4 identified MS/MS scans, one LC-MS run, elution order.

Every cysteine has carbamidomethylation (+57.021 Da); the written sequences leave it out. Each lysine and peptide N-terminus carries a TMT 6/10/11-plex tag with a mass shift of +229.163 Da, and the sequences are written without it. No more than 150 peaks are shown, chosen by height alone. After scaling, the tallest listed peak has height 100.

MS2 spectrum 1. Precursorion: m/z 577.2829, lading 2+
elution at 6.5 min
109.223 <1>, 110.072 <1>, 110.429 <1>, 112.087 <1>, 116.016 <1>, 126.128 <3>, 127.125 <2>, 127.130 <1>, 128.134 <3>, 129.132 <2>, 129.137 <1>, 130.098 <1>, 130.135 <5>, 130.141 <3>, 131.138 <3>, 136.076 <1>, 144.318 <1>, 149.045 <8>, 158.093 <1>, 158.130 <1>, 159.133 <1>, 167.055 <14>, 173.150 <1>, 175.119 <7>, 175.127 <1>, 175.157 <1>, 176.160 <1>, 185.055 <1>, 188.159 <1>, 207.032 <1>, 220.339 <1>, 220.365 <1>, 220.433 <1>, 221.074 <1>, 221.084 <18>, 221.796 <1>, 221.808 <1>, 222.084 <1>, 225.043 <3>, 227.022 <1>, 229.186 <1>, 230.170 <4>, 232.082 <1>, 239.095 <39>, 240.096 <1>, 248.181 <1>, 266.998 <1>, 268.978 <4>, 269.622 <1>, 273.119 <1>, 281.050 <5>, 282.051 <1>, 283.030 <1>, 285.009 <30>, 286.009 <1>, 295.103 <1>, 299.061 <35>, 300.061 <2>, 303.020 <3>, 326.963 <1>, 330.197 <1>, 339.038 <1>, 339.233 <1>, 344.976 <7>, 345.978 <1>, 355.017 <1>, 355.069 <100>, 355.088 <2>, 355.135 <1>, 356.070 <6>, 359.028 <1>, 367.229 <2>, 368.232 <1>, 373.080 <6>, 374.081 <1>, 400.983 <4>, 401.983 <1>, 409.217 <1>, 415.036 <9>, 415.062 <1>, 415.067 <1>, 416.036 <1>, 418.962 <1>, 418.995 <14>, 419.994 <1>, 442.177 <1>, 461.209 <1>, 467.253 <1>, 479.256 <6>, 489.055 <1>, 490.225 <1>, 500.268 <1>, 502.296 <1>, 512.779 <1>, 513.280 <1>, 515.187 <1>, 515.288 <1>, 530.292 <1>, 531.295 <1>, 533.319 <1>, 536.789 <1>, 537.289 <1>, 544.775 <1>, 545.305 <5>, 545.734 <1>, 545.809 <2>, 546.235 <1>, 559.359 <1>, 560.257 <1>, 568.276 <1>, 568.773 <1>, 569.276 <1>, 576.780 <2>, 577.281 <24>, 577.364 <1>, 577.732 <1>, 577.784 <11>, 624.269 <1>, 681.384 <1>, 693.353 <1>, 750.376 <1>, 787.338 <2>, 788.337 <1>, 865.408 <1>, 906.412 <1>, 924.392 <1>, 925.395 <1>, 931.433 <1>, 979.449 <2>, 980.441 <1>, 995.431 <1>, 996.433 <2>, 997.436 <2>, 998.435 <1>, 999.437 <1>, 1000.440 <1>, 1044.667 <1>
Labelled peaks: 110.072 -> imm(H), 112.087 -> imm(R-NH3), 126.128 -> reporter, 127.125 -> reporter, 127.130 -> reporter, 128.134 -> reporter, 129.132 -> reporter, 129.137 -> reporter, 130.135 -> reporter, 130.141 -> reporter, 131.138 -> reporter, 136.076 -> imm(Y), 158.093 -> y1-NH3, 175.119 -> y1, 230.170 -> cleaved tag, 273.119 -> y2-NH3, 339.233 -> a1, 367.229 -> b1, 368.232 -> b1 M+1, 461.209 -> y4, 490.225 -> b6++, 502.296 -> a2, 530.292 -> b2, 531.295 -> b2 M+1, 568.276 -> prec-H2O++, 568.773 -> prec-NH3++, 569.276 -> prec-NH3++ M+1, 577.281 -> prec++, 577.784 -> prec++ M+1, 624.269 -> y5, 693.353 -> b3, 750.376 -> b4, 787.338 -> y6, 788.337 -> y6 M+1, 979.449 -> b6
Candidates, best first: {"HYYGNDR": "90%"}
Modifications: only the fixed ones
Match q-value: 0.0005
Precursor neutral mass: 1152.551 Da

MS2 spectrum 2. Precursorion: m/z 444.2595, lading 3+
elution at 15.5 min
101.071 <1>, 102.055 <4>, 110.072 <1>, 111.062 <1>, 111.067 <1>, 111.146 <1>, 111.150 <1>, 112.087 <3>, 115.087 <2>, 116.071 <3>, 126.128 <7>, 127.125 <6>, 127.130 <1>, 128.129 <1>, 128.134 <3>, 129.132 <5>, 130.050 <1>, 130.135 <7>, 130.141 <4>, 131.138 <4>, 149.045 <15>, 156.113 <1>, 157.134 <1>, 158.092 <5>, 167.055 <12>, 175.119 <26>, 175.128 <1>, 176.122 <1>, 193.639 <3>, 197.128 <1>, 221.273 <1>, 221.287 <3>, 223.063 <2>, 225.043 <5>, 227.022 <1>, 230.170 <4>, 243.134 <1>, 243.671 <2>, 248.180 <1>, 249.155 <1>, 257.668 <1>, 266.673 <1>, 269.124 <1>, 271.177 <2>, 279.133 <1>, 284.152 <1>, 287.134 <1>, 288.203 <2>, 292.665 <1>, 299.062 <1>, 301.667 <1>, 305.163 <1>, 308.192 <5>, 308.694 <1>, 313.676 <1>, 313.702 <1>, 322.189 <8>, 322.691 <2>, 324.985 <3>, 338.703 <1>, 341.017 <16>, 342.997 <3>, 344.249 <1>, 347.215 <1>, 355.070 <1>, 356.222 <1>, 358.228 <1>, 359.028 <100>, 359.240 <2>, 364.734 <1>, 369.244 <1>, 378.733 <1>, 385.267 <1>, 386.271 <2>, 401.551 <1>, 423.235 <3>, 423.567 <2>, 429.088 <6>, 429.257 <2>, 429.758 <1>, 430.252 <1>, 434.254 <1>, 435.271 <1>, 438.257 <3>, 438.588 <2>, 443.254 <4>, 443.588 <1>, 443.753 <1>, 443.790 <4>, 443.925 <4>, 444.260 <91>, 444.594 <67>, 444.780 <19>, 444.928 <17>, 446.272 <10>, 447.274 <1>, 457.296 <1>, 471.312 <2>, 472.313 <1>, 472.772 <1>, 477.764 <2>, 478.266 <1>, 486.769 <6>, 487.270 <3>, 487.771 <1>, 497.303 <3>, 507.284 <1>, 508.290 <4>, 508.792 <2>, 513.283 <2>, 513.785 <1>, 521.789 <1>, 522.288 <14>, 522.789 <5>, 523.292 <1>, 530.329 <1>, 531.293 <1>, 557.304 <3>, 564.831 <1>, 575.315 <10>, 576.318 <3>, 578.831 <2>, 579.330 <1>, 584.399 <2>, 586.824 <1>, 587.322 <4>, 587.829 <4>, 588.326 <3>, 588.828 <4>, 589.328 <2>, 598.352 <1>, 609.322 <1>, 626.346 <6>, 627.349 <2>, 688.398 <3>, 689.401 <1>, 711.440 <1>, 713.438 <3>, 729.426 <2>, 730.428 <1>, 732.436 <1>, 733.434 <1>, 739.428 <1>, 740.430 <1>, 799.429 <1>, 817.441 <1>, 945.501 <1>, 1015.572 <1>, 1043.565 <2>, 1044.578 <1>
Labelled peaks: 101.071 -> imm(Q), 102.055 -> imm(E), 112.087 -> imm(R-NH3), 126.128 -> reporter, 127.125 -> reporter, 127.130 -> reporter, 128.129 -> reporter, 128.134 -> reporter, 129.132 -> reporter, 130.135 -> reporter, 130.141 -> reporter, 131.138 -> reporter, 158.092 -> y1-NH3, 175.119 -> y1, 176.122 -> y1 M+1, 193.639 -> b1++, 230.170 -> cleaved tag, 249.155 -> b2-NH3++, 257.668 -> b2++, 271.177 -> y2-NH3, 288.203 -> y2, 313.676 -> b3-NH3++, 322.189 -> b3++, 322.691 -> b3++ M+1, 359.240 -> y3, 378.733 -> b4++, 386.271 -> b1, 438.257 -> prec-H2O+++, 438.588 -> prec-H2O+++ M+1, 444.260 -> prec+++, 444.594 -> prec+++ M+1, 444.928 -> prec+++ M+2, 446.272 -> y4, 447.274 -> y4 M+1, 477.764 -> b6-H2O++, 478.266 -> b6-H2O++ M+1, 486.769 -> b6++, 487.270 -> b6++ M+1, 487.771 -> b6++ M+2, 497.303 -> b2-NH3, 513.283 -> b7-H2O++, 513.785 -> b7-H2O++ M+1, 522.288 -> b7++, 522.789 -> b7++ M+1, 523.292 -> b7++ M+2, 557.304 -> y5-H2O, 575.315 -> y5, 576.318 -> y5 M+1, 578.831 -> b8++, 579.330 -> b8++ M+1, 626.346 -> b3-NH3, 627.349 -> b3-NH3 M+1, 688.398 -> y6, 689.401 -> y6 M+1, 739.428 -> b4-NH3, 740.430 -> b4-NH3 M+1, 799.429 -> y7-H2O, 817.441 -> y7, 945.501 -> y8, 1015.572 -> a7, 1043.565 -> b7, 1044.578 -> b7 M+1
Candidates, best first: {"RQEIESAIR": "99%"}
Modifications: only the fixed ones
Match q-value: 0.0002
Precursor neutral mass: 1329.757 Da

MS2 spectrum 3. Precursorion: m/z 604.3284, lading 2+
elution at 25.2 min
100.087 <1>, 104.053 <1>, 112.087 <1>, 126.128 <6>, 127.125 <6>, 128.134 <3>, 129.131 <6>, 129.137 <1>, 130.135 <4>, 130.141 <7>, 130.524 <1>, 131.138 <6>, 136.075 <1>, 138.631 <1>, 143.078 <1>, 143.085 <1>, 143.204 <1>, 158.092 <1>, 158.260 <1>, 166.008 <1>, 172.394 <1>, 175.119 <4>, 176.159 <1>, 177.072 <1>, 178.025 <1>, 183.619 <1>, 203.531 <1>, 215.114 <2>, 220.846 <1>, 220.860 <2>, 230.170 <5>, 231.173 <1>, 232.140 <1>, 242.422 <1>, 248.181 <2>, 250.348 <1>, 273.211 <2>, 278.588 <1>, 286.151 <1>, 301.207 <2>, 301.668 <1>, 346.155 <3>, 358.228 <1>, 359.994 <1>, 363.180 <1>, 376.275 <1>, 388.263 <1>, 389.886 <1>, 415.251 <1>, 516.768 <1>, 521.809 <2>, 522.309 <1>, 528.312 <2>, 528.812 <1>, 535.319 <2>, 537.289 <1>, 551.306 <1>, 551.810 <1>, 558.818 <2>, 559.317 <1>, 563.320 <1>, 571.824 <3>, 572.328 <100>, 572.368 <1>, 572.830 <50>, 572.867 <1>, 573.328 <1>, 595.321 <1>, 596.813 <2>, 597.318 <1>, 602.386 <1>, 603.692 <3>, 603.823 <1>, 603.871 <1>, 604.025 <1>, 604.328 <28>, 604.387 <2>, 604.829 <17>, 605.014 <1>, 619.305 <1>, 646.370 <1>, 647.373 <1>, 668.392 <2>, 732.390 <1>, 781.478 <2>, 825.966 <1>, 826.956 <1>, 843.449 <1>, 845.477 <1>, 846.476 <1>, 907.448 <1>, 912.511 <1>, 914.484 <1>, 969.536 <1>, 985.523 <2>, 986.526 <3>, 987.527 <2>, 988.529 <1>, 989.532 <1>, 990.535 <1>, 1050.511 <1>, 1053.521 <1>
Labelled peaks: 104.053 -> imm(M), 112.087 -> imm(R-NH3), 126.128 -> reporter, 127.125 -> reporter, 128.134 -> reporter, 129.131 -> reporter, 129.137 -> reporter, 130.135 -> reporter, 130.141 -> reporter, 131.138 -> reporter, 158.092 -> y1-NH3, 175.119 -> y1, 215.114 -> y2-NH3, 230.170 -> cleaved tag, 231.173 -> cleaved tag M+1, 232.140 -> y2, 273.211 -> a1, 301.207 -> b1, 346.155 -> y3-NH3, 358.228 -> b2, 363.180 -> y3, 415.251 -> b3, 572.328 -> y5-NH3, 595.321 -> prec-H2O++, 604.328 -> prec++, 604.829 -> prec++ M+1, 619.305 -> b5, 646.370 -> y6, 647.373 -> y6 M+1, 668.392 -> b6-CH4SO, 732.390 -> b6, 781.478 -> b7-CH4SO, 843.449 -> y9-CH4SO, 845.477 -> b7, 846.476 -> b7 M+1, 907.448 -> y9, 912.511 -> b8-CH4SO, 969.536 -> b9-CH4SO
Candidates, best first: {"AGGM[+15.9949]GLIMGR": "90%"}
Modifications: oxidation on M4
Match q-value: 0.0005
Precursor neutral mass: 1206.642 Da

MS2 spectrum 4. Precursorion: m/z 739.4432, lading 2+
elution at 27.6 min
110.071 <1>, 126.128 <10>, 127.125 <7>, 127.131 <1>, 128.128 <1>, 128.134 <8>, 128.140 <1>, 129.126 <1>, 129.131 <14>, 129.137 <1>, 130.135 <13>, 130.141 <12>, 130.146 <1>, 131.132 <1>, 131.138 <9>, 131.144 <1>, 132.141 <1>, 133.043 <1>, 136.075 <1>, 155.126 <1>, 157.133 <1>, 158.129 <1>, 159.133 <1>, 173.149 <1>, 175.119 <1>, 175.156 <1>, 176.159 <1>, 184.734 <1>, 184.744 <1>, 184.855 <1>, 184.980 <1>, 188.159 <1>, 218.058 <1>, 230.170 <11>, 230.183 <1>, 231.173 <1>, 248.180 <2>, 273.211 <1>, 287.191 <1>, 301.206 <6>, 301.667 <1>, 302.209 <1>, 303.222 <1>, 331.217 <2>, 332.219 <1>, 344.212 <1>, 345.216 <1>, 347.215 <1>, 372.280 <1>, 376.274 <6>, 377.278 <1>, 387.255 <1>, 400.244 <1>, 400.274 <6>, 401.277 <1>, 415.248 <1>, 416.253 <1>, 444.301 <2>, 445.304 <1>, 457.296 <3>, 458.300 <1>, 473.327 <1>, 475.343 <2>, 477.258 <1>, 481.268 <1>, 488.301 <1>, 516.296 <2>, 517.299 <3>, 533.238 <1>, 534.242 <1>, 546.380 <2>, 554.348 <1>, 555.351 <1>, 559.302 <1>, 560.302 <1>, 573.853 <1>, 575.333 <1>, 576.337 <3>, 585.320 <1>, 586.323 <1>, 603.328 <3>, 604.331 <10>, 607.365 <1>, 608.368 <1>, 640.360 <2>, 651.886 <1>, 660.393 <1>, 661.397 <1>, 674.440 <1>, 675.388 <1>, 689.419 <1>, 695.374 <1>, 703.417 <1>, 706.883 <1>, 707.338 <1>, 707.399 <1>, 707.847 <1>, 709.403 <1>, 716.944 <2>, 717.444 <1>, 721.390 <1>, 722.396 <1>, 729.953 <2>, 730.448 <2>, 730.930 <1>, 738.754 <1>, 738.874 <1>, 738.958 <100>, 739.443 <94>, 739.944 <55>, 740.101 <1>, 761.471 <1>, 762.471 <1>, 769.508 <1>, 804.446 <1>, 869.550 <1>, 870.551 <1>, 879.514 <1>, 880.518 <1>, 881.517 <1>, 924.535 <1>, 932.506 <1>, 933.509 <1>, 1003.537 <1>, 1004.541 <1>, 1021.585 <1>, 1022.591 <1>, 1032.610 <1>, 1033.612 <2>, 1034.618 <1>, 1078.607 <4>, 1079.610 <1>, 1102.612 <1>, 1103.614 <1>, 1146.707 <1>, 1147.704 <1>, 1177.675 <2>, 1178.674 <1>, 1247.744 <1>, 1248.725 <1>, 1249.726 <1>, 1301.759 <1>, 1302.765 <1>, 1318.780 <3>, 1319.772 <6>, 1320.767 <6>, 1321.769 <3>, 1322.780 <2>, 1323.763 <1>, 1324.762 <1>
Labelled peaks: 126.128 -> reporter, 127.125 -> reporter, 127.131 -> reporter, 128.128 -> reporter, 128.134 -> reporter, 128.140 -> reporter, 129.126 -> reporter, 129.131 -> reporter, 129.137 -> reporter, 130.135 -> reporter, 130.141 -> reporter, 130.146 -> reporter, 131.132 -> reporter, 131.138 -> reporter, 131.144 -> reporter, 132.141 -> reporter M+1, 136.075 -> imm(Y), 230.170 -> cleaved tag, 231.173 -> cleaved tag M+1, 273.211 -> a1, 301.206 -> b1, 302.209 -> b1 M+1, 372.280 -> a2, 376.274 -> y1, 377.278 -> y1 M+1, 400.274 -> b2, 401.277 -> b2 M+1, 457.296 -> b3, 458.300 -> b3 M+1, 475.343 -> y2, 546.380 -> y3, 554.348 -> b4, 674.440 -> y4, 730.930 -> prec-NH3++, 739.443 -> prec++, 739.944 -> prec++ M+1, 761.471 -> y5, 762.471 -> y5 M+1, 804.446 -> b6, 924.535 -> y6, 932.506 -> b7, 933.509 -> b7 M+1, 1003.537 -> b8, 1004.541 -> b8 M+1, 1021.585 -> y7, 1022.591 -> y7 M+1, 1078.607 -> y8, 1079.610 -> y8 M+1, 1102.612 -> b9, 1103.614 -> b9 M+1, 1177.675 -> y9, 1178.674 -> y9 M+1
Candidates, best first: {"AVGPYSQAVK": "99%"}
Modifications: only the fixed ones
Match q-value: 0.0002
Precursor neutral mass: 1476.872 Da

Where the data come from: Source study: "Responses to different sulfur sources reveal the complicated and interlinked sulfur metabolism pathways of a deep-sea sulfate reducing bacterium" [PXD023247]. The sample was prepared from Oceanidesulfovibrio marinus. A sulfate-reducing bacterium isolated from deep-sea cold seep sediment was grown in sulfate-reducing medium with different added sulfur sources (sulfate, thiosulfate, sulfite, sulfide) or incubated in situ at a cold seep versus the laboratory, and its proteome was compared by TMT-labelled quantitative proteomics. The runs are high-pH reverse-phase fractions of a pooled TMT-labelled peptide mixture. Conditions of this sample: run type: fraction series; strain: CS1; material: cells. Cleavage enzyme: trypsin. For these measurements the instrument was Q Exactive Plus and fragmentation was done by HCD.